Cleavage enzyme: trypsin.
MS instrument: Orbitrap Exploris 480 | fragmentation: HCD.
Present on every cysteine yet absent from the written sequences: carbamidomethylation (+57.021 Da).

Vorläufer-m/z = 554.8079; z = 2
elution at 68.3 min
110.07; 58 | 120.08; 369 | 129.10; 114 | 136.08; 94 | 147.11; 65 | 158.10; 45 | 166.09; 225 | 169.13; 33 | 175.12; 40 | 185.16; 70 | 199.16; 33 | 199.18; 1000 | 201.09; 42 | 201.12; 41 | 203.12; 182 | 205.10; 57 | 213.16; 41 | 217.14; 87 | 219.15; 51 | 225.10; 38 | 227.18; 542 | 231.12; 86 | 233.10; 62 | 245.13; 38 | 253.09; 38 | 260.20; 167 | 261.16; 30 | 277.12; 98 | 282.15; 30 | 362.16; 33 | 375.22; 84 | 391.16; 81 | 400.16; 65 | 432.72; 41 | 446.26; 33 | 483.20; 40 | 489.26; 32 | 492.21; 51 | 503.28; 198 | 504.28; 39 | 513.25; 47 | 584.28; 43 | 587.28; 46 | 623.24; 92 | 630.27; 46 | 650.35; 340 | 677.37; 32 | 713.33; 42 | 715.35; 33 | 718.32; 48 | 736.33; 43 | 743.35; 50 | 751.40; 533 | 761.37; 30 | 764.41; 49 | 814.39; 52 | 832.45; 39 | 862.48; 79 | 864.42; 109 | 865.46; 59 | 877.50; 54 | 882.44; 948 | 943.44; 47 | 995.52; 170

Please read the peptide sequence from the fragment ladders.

The precursor at m/z 554.8079 with charge 2+ has a neutral mass of 1107.601 Da.

y series read C-terminus first; origin at water plus a proton (19.018):
y1 147.11: +128.09 = K
y2 260.20: +113.09 = L/I
y3 375.22: +115.02 = D
y4 446.26: +71.04 = A
y5 503.28: +57.02 = G
y6 650.35: +147.07 = F
y7 751.40: +101.05 = T
y8 882.44: +131.04 = M
y9 995.52: +113.08 = L/I
Gap from the last y ion to MH+: 113.09 = L/I

It matches LLMTFGADLK, which is 1107.600 Da by calculation. These steps cannot tell L from I.

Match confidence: 99%
Matched peaks:
  120.08 Imm-F
  129.10 y1-H2O
  147.11 y1
  199.18 a2
  205.10 int MT-CO
  217.14 int LM-CO
  227.18 b2
  233.10 int MT
  245.13 int LM
  260.20 y2
  375.22 y3
  391.16 int FGAD
  432.72 y8-H2O^2
  446.26 y4
  489.26 y9-H2O^2
  503.28 y5
  650.35 y6
  751.40 y7
  864.42 y8-H2O
  882.44 y8
  995.52 y9